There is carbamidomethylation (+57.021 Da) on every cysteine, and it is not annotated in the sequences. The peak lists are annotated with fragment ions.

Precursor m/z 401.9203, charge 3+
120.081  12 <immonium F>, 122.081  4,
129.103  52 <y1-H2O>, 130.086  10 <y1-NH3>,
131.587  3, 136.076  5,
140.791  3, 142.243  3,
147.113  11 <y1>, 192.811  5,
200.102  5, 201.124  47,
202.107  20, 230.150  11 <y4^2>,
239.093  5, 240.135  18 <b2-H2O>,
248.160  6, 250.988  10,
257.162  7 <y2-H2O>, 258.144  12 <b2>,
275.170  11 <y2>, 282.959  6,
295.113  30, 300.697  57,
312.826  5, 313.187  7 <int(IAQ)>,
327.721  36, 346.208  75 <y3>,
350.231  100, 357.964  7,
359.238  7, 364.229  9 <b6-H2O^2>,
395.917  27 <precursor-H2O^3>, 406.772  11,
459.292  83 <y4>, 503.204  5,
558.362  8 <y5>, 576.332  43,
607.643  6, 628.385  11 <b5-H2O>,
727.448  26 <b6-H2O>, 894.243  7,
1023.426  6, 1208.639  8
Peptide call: EKKLFVIAQK, 0.99
Mods: none; Chemical formula: C57H98N14O14; Calculated mass: 1202.7387 Da; Mass error: +0.3 ppm; Share of listed intensity explained: 47%; Order not fixed by the main ion series: E1-K2, K3-F5

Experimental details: This sample is of Homo sapiens origin. The sample was digested using trypsin. Fragmentation = HCD.